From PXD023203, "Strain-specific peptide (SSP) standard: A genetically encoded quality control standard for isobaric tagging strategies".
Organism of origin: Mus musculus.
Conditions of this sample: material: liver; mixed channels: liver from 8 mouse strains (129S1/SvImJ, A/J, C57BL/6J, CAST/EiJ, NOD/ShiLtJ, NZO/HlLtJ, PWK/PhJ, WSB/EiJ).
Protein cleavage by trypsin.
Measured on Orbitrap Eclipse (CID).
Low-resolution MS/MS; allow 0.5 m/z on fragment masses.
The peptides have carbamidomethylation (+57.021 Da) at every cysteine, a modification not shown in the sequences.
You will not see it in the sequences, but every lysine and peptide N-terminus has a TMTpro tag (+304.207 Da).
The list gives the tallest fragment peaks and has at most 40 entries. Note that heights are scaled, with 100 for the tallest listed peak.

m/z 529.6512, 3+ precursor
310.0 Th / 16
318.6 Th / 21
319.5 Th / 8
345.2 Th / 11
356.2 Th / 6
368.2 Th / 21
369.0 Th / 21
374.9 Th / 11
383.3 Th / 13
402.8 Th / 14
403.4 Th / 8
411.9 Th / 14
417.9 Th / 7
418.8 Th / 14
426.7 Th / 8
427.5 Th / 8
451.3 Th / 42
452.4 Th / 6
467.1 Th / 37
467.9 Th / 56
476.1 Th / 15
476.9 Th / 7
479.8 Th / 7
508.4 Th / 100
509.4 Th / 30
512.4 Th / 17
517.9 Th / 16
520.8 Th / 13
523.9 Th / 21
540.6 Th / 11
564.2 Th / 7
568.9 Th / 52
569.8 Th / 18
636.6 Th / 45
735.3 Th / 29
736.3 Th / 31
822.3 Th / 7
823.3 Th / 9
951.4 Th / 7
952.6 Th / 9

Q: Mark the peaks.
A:
- 451.3: y1 +K
- 508.4: y2 +G
- 383.3: y4++ +EQ
- 426.7: y5++ +S
- 822.3: b5
- 411.9: b5++
- 540.6: b7++ +EQ
- 568.9: b8++ +G
- 417.9: y5-H2O++
- 476.1: y6++ or b6++
- 636.6: y3 or b3
- 523.9: p-H2O+++
- 452.4: y1 isotope
- 509.4: y2 isotope

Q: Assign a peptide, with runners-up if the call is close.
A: ALFVSEQGK (99%)

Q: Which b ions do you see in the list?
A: b5, b7 and b8.